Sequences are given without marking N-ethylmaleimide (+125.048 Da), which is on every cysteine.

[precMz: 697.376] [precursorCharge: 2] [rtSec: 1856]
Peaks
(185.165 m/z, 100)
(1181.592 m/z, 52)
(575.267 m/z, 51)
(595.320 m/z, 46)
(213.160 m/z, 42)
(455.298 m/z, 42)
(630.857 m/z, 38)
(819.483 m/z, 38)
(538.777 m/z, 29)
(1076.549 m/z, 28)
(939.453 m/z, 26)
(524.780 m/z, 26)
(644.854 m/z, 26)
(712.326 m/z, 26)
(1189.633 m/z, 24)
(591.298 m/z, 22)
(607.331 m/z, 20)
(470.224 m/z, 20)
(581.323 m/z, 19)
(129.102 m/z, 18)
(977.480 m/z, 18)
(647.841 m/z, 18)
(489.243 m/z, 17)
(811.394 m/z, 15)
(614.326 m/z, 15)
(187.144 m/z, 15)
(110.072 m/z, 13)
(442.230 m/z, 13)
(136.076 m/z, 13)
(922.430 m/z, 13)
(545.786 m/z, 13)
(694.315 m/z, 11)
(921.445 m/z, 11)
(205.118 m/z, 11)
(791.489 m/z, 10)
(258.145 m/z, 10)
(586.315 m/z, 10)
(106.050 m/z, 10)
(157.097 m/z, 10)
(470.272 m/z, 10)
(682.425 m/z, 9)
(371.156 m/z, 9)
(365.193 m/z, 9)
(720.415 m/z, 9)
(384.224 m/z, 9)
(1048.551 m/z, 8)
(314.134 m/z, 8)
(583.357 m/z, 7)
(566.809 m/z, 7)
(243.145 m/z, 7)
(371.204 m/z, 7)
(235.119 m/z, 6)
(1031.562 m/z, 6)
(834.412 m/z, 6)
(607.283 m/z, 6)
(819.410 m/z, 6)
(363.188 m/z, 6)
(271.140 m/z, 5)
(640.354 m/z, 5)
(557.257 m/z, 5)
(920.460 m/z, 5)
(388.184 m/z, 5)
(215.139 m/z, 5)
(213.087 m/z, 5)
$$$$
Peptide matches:
- VLK[GG]QVHPDTGVS (99%)
Elemental formula: C60H100N18O20
Calculated mass: 1392.7361 Da
Bond coverage: 10 of 11
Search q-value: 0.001
Measured neutral mass: 1392.737 Da
Cleavage: one end was not made by the enzyme
Assigned peaks: [(106.050, "y1"), (205.118, "y2"), (363.188, "y4"), (575.267, "y6"), (712.326, "y7"), (811.394, "y8"), (939.453, "y9"), (1181.592, "y10"), (591.298, "y10++"), (647.841, "y11++"), (213.160, "b2"), (455.298, "b3"), (583.357, "b4"), (682.425, "b5"), (819.483, "b6"), (1031.562, "b8"), (566.809, "b9++"), (1189.633, "b10"), (595.320, "b10++"), (644.854, "b11++"), (557.257, "y6-H2O"), (694.315, "y7-H2O"), (921.445, "y9-H2O"), (922.430, "y9-NH3"), (586.315, "b10-H2O++"), (185.165, "a2"), (791.489, "a6"), (129.102, "internal GV-CO"), (157.097, "internal GV"), (213.087, "internal PD"), (235.119, "internal HP"), (258.145, "internal TGV"), (314.134, "internal PDT"), (365.193, "internal QVH"), (371.156, "internal PDTG"), (371.204, "internal K[GG]Q"), (470.224, "internal PDTGV"), (470.272, "internal K[GG]QV"), (607.331, "internal K[GG]QVH"), (110.072, "imm. H")]

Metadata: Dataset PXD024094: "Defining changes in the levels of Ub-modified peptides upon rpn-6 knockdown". Sample: Caenorhabditis elegans. Study of how proteasome loss changes ubiquitinated peptides in young adult Caenorhabditis elegans. Day-5 adult worms were fed control vector RNAi or rpn-6 RNAi, and diGly-modified peptides were enriched and quantified label-free. Experimental condition: material: whole worms; genotype: wild type; time: day 5 of adulthood; extract: diGly (K-ε-GG) peptide enrichment; treatment: vector RNAi (control). Cleavage enzyme: trypsin. The measurements used Q Exactive HF as the mass spectrometer and HCD for fragmentation.